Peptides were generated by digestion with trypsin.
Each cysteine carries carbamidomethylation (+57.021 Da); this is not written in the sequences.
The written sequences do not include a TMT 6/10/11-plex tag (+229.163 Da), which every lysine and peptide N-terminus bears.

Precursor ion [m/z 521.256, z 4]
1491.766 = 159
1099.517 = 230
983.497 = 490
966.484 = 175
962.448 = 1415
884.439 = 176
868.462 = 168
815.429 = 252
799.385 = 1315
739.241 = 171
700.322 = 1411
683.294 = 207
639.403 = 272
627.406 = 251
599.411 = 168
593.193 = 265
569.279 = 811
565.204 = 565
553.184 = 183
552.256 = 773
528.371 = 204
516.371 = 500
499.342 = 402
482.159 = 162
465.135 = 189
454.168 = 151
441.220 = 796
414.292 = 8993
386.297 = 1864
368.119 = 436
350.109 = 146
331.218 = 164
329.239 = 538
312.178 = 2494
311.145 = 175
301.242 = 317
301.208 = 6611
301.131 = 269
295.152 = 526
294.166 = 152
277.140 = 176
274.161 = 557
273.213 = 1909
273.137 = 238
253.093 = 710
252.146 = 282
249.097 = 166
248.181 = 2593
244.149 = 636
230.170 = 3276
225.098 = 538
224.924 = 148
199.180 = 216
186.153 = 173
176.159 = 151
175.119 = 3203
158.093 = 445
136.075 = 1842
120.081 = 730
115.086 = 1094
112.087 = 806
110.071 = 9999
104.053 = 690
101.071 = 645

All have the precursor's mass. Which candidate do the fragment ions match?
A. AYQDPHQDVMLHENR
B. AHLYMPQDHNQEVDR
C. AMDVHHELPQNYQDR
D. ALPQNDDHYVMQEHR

The answer is D. Counting the matched b and y ions gives 3 for A, 2 for B, 2 for C and 12 for D.

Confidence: very strong
Ions assigned: H immonium = 110.071 | b2 = 414.292 | b1 = 301.208 | whole tag = 230.170 | y1 = 175.119 | y2 = 312.178 | a1 = 273.213 | a2 = 386.297 | Y immonium = 136.075 | y7 = 962.448 | y5 = 700.322 | y6 = 799.385 | y4 = 569.279 | R-NH3 immonium = 112.087 | y3 = 441.220 | y4-NH3 = 552.256 | DH internal = 253.093 | M immonium = 104.053 | Q immonium = 101.071 | DH-CO internal = 225.098 | y2-NH3 = 295.152 | b7 = 983.497 | y1-NH3 = 158.093 | DDH internal = 368.119 | b4 = 639.403 | HY internal = 301.131 | HY-CO internal = 273.137 | y8 = 1099.517 | y5-NH3 = 683.294 | b7-NH3 = 966.484 | NDDH internal = 482.159 | y2-H2O = 294.166